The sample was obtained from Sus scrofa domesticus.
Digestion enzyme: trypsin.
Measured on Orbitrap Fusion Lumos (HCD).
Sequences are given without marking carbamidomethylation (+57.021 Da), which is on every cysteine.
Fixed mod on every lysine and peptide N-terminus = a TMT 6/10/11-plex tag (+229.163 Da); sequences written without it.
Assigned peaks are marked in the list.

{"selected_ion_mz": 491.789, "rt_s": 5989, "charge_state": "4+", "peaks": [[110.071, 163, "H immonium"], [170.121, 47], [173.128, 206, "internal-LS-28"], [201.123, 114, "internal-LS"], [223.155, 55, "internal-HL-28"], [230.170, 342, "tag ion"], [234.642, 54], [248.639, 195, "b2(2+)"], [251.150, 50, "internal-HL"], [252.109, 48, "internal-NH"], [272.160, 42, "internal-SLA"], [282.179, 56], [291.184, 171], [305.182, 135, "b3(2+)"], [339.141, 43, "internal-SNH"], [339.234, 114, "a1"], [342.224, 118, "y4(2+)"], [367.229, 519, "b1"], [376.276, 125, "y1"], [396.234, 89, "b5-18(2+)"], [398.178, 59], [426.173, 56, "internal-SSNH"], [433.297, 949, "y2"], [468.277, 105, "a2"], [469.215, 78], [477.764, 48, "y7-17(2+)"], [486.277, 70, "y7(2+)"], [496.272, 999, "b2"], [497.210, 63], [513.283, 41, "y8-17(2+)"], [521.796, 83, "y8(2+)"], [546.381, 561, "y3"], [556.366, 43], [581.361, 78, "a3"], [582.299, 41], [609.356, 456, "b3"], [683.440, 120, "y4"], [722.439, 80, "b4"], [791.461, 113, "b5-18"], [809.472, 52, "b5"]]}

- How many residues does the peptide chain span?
  14 residues long.

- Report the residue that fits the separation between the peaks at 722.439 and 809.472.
  Delta = 87.033; match: serine (S) (residue mass 87.032).

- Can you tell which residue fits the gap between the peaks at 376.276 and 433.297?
  The spacing of 57.021 matches glycine (G), whose residue mass is 57.021.

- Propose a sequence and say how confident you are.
  HELLSLASSNHLGK
Match confidence: high

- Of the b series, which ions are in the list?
  b1, b2, b3, b4 and b5.

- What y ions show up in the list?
  y1, y2, y3, y4, y7 and y8.

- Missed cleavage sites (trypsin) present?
  No site was missed.

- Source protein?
  Eukaryotic translation initiation factor 3 subunit H (EIF3H, A0A8W4FGA3), residues 240 to 253.